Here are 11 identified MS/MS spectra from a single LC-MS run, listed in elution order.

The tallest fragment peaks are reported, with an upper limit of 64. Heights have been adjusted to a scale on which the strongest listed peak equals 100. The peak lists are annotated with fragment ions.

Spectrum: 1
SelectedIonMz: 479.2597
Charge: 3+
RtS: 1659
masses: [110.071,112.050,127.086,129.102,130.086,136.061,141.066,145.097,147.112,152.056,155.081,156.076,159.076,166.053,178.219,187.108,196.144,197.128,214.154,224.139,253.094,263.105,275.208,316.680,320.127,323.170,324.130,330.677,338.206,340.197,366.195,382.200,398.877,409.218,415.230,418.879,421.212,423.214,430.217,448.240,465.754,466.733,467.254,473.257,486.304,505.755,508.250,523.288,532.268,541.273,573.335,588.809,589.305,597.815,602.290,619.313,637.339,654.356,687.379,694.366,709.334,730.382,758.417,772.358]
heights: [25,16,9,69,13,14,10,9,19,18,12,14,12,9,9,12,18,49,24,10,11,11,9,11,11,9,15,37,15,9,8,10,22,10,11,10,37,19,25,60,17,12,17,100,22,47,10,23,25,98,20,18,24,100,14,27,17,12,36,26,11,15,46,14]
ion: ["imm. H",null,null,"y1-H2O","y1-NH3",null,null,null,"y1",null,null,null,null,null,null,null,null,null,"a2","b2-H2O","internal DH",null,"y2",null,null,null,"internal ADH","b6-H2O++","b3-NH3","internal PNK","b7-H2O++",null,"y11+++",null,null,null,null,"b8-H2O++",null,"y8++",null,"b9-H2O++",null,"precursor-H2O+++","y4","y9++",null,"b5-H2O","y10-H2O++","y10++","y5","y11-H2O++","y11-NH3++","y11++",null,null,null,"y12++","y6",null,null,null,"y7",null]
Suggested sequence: QLLADHANSPNKK (high)
Modifications: none
Calculated monoisotopic mass: 1434.7579 Da
Source protein: Trifunctional enzyme subunit alpha, mitochondrial (HADHA, P40939)
Order taken from the database: P10-N11

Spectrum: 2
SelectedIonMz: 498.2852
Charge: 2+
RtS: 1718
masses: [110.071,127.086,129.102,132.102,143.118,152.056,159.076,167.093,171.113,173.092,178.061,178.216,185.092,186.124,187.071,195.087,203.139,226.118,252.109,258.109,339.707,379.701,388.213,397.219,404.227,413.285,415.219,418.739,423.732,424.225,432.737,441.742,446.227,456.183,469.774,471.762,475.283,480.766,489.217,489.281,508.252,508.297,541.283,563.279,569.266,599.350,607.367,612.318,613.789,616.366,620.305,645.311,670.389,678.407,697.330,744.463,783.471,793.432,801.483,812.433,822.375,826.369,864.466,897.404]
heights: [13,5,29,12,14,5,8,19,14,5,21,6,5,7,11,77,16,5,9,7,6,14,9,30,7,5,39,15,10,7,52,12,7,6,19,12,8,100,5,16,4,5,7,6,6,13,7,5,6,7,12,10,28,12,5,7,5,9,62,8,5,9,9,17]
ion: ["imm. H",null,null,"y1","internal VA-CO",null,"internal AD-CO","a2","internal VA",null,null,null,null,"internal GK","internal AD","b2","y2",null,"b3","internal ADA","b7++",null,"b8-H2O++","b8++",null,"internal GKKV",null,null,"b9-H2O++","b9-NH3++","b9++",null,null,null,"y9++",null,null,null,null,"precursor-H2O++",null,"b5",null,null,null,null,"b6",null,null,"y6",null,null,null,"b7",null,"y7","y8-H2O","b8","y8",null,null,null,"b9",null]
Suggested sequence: GHGKKVADAL (high)
Modifications: none
Calculated monoisotopic mass: 994.5560 Da
Source protein: Hemoglobin subunit alpha (HBA1, P69905)
Order taken from the database: none

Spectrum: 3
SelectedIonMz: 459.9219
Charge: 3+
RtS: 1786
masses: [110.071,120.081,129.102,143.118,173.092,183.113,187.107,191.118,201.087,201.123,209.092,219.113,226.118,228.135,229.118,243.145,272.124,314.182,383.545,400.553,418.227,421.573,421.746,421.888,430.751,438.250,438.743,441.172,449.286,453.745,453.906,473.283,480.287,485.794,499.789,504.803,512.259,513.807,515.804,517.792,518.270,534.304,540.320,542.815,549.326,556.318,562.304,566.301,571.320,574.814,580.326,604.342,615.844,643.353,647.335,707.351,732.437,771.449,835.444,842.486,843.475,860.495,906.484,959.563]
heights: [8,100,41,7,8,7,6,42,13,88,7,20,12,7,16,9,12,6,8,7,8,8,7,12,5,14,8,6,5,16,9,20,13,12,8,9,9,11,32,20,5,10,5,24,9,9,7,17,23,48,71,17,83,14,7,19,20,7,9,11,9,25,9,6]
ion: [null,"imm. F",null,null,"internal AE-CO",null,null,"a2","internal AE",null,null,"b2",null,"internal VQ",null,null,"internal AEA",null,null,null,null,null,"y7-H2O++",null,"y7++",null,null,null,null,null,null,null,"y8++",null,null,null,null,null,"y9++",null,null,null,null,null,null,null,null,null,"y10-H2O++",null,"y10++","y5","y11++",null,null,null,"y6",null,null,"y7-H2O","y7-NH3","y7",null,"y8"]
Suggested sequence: FAEAVQKSRKVD (high)
Modifications: none
Calculated monoisotopic mass: 1376.7412 Da
Source protein: Carbamoyl-phosphate synthase [ammonia], mitochondrial (CPS1, P31327)
Order taken from the database: S8-D12
Probably mixed in: DLNKAKSM[+15.9949]GQRL (3+, m/z 459.58): 229.118 is b2, 473.283 is y4, 707.351 is y6, 835.444 is y7, 906.484 is y8

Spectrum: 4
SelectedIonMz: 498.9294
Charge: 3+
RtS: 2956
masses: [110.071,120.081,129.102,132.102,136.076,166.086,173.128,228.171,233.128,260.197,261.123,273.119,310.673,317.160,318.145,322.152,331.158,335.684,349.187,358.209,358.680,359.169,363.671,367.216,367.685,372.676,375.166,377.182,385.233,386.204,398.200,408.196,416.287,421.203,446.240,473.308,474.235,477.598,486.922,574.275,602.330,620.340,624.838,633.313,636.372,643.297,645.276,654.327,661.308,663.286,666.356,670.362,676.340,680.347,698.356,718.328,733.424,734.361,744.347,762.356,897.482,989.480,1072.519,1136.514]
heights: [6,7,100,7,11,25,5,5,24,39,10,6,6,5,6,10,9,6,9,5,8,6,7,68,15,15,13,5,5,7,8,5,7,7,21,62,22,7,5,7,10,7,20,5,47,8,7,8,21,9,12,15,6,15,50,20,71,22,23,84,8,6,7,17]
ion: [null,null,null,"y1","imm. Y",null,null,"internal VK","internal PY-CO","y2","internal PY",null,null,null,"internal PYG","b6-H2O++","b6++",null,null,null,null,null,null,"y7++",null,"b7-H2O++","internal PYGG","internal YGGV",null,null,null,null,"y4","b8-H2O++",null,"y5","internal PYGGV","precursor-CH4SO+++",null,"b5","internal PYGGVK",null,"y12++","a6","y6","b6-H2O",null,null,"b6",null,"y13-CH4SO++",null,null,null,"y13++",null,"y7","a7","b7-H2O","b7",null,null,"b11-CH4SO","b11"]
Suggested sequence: VM[+15.9949]NRGSTPYGGVKL (high)
Modifications: oxidation on M2
Calculated monoisotopic mass: 1493.7660 Da
Source protein: Acetyl-CoA acetyltransferase, mitochondrial (ACAT1, P24752)
Order taken from the database: N3-G5

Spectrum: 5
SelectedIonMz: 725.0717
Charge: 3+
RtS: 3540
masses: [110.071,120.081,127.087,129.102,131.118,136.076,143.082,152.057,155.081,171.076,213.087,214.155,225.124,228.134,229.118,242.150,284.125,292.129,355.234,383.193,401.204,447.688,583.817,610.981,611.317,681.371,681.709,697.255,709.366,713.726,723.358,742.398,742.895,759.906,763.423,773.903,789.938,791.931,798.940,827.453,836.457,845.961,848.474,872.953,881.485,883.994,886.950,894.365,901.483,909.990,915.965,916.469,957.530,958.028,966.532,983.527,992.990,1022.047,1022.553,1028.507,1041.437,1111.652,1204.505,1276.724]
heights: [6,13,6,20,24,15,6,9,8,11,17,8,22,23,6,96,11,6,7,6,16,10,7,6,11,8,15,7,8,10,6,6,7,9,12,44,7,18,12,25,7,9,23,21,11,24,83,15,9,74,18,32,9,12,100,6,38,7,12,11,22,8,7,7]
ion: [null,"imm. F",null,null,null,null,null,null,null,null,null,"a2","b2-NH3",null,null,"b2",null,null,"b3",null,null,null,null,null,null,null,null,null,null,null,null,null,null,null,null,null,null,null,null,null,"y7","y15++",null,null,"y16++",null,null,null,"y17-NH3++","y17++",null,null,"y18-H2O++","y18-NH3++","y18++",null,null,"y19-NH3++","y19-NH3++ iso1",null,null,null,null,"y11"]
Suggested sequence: LQIGANTQAAQKLKDKEVAF (fairly high)
Modifications: none
Calculated monoisotopic mass: 2172.1903 Da
Source protein: Liver carboxylesterase 1 (CES1, P23141)
Order taken from the database: L1-Q2, N6-A9, A10-L13, K14-F20

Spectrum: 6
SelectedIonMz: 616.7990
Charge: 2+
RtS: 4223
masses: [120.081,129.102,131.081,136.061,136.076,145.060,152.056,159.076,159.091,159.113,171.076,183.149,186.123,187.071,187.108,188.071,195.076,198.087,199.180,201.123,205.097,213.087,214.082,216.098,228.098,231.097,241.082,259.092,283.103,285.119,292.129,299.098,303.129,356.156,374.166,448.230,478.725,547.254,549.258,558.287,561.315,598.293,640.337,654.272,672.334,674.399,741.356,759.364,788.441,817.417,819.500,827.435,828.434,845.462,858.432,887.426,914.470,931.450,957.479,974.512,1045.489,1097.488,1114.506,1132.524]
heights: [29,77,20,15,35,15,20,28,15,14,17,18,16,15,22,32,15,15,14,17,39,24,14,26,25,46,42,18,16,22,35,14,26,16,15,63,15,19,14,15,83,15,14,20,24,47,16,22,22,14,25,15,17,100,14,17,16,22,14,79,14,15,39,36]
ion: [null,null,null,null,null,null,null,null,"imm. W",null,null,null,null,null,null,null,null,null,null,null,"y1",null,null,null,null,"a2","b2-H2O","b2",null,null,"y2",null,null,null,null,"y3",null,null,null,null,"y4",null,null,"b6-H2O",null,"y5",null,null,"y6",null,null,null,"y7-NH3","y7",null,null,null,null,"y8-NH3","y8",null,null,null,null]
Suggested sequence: EEEGNLLRSW (high)
Modifications: none
Calculated monoisotopic mass: 1231.5833 Da
Source protein: WD repeat- and FYVE domain-containing protein 4 (WDFY4, Q6ZS81)
Order taken from the database: none

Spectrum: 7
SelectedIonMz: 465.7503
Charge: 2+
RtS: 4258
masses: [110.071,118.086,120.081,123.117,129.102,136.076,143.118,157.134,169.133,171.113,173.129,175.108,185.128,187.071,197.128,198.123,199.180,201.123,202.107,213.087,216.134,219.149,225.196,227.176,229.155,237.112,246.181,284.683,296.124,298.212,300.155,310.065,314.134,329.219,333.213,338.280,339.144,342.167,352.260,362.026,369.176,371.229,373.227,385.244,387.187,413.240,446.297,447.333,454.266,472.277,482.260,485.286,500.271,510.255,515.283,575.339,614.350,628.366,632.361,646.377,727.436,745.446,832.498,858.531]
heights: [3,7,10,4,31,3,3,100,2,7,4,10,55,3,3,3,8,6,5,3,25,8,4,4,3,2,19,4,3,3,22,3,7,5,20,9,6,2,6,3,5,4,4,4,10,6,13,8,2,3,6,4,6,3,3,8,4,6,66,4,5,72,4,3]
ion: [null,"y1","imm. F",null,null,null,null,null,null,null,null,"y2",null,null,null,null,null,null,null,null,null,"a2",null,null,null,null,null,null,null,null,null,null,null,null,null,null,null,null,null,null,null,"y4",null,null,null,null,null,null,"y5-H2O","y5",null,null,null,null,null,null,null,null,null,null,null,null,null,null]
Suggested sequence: FVPDTPVGV (fairly high)
Modifications: none
Calculated monoisotopic mass: 929.4858 Da
Source protein: IQ motif and SEC7 domain-containing protein 1 (IQSEC1, Q6DN90)
Order taken from the database: F1-D4, P6-V7
Probably mixed in: ALLGELSKV (2+, m/z 465.29): 185.128 is b2, 246.181 is y2, 298.212 is b3, 333.213 is y3, 446.297 is y4, 575.339 is y5, 632.361 is y6, 745.446 is y7, 858.531 is y8

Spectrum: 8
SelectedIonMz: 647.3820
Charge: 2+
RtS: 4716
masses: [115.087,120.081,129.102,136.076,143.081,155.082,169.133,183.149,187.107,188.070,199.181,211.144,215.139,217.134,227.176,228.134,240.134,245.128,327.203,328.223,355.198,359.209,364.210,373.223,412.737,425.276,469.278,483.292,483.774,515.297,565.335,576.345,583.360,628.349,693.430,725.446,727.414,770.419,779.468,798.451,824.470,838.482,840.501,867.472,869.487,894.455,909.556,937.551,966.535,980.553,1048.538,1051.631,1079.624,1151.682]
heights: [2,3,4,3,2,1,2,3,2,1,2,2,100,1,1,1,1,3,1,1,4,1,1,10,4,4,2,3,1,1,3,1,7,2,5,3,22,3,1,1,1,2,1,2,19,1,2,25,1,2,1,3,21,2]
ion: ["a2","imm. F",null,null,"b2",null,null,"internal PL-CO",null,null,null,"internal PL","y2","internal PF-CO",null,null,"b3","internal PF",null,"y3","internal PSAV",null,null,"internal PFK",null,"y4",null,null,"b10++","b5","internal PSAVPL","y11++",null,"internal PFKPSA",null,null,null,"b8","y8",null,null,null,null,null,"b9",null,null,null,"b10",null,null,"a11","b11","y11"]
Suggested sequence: AAPFKPSAVPLPV (high)
Modifications: none
Calculated monoisotopic mass: 1292.7493 Da
Source protein: Small ribosomal subunit protein mS35 (MRPS35, P82673)
Order taken from the database: F4-K5, P6-A8, P12-V13

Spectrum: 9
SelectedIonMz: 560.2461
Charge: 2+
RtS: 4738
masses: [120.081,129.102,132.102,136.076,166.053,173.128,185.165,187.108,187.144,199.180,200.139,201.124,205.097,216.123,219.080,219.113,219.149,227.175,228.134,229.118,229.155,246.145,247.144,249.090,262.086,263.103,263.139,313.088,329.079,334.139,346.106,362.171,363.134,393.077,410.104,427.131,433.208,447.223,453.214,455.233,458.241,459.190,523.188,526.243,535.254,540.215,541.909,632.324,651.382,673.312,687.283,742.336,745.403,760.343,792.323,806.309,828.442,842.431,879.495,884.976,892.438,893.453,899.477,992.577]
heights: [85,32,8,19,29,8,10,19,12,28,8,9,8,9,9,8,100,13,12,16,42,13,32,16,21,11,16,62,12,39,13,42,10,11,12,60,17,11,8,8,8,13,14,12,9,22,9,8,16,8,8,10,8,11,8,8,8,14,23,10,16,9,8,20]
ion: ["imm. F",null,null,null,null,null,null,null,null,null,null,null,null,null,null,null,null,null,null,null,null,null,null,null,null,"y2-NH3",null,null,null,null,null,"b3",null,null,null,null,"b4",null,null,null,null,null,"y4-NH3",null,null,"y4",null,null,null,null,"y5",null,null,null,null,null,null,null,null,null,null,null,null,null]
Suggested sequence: M[+15.9949]LTAFMENF (fairly high)
Modifications: oxidation on M1
Calculated monoisotopic mass: 1118.4777 Da
Source protein: Thyrotropin-releasing hormone-degrading ectoenzyme (TRHDE, Q9UKU6)
Order taken from the database: M1-T3, M6-F9

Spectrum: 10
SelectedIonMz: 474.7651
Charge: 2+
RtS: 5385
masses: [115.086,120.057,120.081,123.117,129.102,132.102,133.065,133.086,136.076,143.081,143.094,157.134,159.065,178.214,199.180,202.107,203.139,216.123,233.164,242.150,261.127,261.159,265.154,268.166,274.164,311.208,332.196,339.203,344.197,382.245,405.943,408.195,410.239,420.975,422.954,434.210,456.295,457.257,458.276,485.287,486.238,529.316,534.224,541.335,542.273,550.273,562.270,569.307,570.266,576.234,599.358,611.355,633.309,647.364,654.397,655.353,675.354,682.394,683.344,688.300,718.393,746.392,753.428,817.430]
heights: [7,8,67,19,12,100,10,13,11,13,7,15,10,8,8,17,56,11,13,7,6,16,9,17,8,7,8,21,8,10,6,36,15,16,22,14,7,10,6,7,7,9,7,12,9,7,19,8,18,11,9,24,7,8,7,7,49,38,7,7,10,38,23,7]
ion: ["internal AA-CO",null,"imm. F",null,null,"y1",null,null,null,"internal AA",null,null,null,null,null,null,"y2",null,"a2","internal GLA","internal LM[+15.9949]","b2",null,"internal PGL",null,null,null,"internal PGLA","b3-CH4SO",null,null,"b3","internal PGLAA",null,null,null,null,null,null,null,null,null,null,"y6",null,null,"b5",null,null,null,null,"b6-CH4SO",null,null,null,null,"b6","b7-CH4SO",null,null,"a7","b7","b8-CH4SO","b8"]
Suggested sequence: FLM[+15.9949]PGLAAL (high)
Modifications: oxidation on M3
Calculated monoisotopic mass: 947.5150 Da
Source protein: Solute carrier family 22 member 23 (SLC22A23, A1A5C7)
Order taken from the database: F1-L2, P4-G5

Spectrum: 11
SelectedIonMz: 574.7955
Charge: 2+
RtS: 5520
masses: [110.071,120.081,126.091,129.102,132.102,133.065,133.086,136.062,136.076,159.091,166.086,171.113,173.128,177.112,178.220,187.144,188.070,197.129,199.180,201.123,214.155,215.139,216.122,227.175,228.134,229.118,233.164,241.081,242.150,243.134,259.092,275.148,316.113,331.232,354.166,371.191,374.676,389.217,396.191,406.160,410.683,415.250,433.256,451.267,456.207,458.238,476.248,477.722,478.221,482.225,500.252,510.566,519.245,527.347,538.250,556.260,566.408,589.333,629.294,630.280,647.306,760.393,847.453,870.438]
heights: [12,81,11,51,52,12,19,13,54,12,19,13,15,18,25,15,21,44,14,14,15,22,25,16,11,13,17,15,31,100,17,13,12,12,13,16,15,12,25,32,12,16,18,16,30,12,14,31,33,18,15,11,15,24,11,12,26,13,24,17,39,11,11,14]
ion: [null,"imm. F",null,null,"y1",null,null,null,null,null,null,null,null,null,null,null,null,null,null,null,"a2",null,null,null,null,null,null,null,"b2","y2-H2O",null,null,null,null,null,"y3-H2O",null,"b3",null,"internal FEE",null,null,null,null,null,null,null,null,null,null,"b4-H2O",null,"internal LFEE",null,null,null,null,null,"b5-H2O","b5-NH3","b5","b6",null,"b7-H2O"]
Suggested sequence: QLFEELQEL (high)
Modifications: none
Calculated monoisotopic mass: 1147.5761 Da
Source protein: Heme oxygenase 1 (HMOX1, P09601)
Order taken from the database: Q1-L2, Q7-E8

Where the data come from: The analysed material came from Homo sapiens. Experimental condition: extract: HLA-I bound peptides (immunoprecipitation). Sample preparation did not include digestion with a protease. For these measurements the instrument was Orbitrap Fusion Lumos and fragmentation was done by HCD.